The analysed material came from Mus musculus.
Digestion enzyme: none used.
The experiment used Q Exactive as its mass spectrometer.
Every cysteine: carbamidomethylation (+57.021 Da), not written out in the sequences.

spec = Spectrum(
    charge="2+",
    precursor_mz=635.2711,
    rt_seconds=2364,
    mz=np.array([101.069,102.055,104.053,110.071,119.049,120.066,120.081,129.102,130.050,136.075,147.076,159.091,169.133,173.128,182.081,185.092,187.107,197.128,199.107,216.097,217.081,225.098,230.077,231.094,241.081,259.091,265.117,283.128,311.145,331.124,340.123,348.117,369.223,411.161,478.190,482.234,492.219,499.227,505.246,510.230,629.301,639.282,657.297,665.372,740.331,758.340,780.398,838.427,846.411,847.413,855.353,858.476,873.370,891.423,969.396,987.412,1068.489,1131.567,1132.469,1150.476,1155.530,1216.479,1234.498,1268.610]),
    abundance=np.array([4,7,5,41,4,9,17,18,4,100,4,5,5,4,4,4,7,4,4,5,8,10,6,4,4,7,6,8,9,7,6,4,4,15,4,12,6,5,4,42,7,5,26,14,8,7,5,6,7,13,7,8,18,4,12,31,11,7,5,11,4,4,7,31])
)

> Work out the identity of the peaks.
120.066 y1
283.128 y2
1132.469 y10
225.098 b2
340.123 b3
411.161 b4
510.230 b5
657.297 b6
758.340 b7
873.370 b8
987.412 b9
1150.476 b10
102.055 y1-H2O
265.117 y2-H2O
492.219 b5-H2O
639.282 b6-H2O
740.331 b7-H2O
855.353 b8-H2O
969.396 b9-H2O
482.234 a5
629.301 a6
217.081 internal TD
230.077 internal DN
331.124 internal TDN
478.190 internal FTDN
110.071 Imm-H
120.081 Imm-F
136.075 Imm-Y

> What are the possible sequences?
- HSDAVFTDNYT: 0.99